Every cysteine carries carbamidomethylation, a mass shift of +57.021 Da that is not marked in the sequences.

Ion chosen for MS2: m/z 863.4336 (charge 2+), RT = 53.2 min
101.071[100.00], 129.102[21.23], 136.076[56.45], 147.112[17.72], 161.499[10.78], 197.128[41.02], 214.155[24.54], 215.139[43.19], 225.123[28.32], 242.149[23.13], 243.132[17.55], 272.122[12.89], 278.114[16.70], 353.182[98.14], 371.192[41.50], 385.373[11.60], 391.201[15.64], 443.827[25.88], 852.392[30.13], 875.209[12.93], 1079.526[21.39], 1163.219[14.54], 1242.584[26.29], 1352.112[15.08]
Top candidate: ELQIYNLSTTSDDVK
ID confidence: 90%
Modified residues: none
Molecular formula: C74H120N18O29
Precursor mass error: +3.4 ppm
Protein match: N-6 DNA methylase (FUT82_08430, A0A0B7H098)
Location: 279-293
Measured neutral mass: 1724.853 Da
Peak identities: 147.112: y1 | 852.392: y8 | 1079.526: y10 | 1242.584: y11 | 243.132: b2 | 371.192: b3 | 129.102: y1-H2O | 225.123: b2-H2O | 353.182: b3-H2O | 215.139: a2 | 214.155: int LQ-CO | 242.149: int LQ | 278.114: int YN | 101.071: immonium Q | 136.076: immonium Y

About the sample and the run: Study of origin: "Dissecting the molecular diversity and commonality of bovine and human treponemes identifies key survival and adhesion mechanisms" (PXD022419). Sample details: material: cell pellet. For digestion, trypsin was used. The peptides were measured on Q Exactive.